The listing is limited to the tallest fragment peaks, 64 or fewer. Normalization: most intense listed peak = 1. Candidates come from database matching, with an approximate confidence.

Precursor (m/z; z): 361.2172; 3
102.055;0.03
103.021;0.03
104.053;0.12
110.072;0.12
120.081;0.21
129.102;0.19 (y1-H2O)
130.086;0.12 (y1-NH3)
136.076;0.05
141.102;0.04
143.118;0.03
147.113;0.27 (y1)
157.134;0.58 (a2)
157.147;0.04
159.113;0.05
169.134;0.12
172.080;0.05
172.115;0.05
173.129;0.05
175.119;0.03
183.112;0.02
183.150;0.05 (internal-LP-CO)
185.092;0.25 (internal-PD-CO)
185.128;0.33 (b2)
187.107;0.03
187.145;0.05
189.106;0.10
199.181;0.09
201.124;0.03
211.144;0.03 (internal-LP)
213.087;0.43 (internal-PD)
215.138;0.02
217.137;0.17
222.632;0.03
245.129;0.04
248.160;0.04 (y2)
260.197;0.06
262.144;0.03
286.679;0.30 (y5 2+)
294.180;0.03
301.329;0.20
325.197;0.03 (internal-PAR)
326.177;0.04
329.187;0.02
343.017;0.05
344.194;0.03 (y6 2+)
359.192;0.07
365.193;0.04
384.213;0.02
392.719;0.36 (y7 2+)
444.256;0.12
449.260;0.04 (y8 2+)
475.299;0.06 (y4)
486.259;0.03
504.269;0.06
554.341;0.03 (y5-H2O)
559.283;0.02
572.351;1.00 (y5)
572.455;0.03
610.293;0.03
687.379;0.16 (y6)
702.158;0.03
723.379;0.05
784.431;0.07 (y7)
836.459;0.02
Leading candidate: ALLPDPARTK (0.99)
PTMs: none | Elemental formula: C48H84N14O14 | Bond coverage: 7 of 9 | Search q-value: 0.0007 | Protein: Prosaposin (Psap, Q61207) | Position in protein: 349-358 | Measured neutral mass: 1080.630 Da | Termini: one end was not made by the enzyme | Stretches of unproven order: A1-L2, A7-R8

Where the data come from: In terms of species, the sample is from Mus musculus. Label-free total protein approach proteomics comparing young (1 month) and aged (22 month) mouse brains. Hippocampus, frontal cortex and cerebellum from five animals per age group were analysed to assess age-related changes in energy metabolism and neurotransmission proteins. Sample details: strain: C57BL/10J; extract: SDS lysate, MED FASP LysC and trypsin digest. Proteolysis: trypsin. Data were collected with HCD fragmentation on Q Exactive HF.